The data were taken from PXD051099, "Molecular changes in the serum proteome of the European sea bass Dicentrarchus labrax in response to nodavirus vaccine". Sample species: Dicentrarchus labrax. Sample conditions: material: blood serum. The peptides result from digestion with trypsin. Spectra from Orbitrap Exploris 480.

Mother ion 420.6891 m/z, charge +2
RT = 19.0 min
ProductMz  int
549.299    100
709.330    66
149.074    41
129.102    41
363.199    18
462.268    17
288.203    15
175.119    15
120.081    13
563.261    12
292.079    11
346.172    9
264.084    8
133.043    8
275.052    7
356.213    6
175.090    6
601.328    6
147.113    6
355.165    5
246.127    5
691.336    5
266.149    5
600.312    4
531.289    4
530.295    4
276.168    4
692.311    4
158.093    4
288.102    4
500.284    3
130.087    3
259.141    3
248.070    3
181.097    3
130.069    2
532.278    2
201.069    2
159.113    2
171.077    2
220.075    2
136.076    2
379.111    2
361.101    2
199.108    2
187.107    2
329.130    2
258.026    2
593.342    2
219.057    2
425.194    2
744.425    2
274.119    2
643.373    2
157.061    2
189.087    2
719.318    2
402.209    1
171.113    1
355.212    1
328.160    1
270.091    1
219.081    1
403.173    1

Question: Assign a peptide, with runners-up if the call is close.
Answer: MC(cam)SVSTR
Certainty: 99%
Competing matches: none close

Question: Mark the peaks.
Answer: C(cam) immonium = 133.043; y1-NH3 = 158.093; int SV-CO = 159.113; int ST-H2O = 171.077; y1 = 175.119; int SV = 187.107; int ST = 189.087; int C(cam)S-CO = 220.075; int C(cam)S = 248.070; y2-NH3 = 259.141; a2 = 264.084; y5-H2O 2+ = 266.149; y2 = 276.168; b2 = 292.079; y3-NH3 = 346.172; y6 2+ = 355.165; b3-H2O = 361.101; y3 = 363.199; b3 = 379.111; y4 = 462.268; y5-H2O = 531.289; y5-NH3 = 532.278; y5 = 549.299; y6-NH3 = 692.311; y6 = 709.330

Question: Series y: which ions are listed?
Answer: y1, y2, y3, y4, y5 and y6.

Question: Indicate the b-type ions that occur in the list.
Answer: b2 and b3.

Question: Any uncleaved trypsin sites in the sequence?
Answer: It has none.

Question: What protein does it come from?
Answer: Protein LEG1 homolog (LOC127368597, A0A8C4DM26), residues 323 to 329.